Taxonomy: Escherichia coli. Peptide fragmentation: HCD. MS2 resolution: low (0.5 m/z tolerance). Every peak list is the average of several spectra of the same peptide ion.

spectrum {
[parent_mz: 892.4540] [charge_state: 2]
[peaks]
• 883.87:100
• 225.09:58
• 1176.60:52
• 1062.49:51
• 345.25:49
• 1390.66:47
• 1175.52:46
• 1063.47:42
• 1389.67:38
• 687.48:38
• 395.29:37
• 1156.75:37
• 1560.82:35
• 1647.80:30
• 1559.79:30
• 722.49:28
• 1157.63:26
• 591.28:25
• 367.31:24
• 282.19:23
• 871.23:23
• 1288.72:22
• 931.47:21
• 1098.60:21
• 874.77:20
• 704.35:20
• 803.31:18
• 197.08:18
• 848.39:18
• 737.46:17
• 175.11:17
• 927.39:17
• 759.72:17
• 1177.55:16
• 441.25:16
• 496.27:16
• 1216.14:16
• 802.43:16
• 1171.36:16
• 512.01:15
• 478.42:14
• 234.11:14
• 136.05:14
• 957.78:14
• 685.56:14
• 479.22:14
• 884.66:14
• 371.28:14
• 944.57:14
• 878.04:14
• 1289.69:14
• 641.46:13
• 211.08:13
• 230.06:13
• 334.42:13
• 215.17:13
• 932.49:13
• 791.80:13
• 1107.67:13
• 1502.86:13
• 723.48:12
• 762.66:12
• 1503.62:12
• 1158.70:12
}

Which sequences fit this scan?
HSGITLLMEDLNDGLR - confident

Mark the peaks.
883.87 precursor-H2O²⁺ | 225.09 b2 | 1062.49 y9 | 345.25 y3 | 1175.52 y10 | 1063.47 y9 13C | 1389.67 y12 | 687.48 y6 | 395.29 b4 | 1560.82 y14 13C | 1559.79 y14 | 722.49 b7 | 591.28 b6-H2O | 367.31 a4 | 282.19 b3 | 1288.72 y11 | 931.47 y8 | 704.35 b7-H2O | 197.08 a2 | 175.11 y1 | 496.27 b5 | 802.43 y7 | 1289.69 y11 13C | 932.49 y8 13C | 1502.86 y13 | 723.48 b7 13C

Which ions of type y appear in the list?
y1, y3, y6, y7, y8, y9, y10, y11, y12, y13 and y14.

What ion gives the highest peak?
The ion precursor-H2O²⁺ gives the peak at m/z 883.87; it corresponds to the whole peptide after loss of water.

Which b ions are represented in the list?
b2, b3, b4, b5 and b7.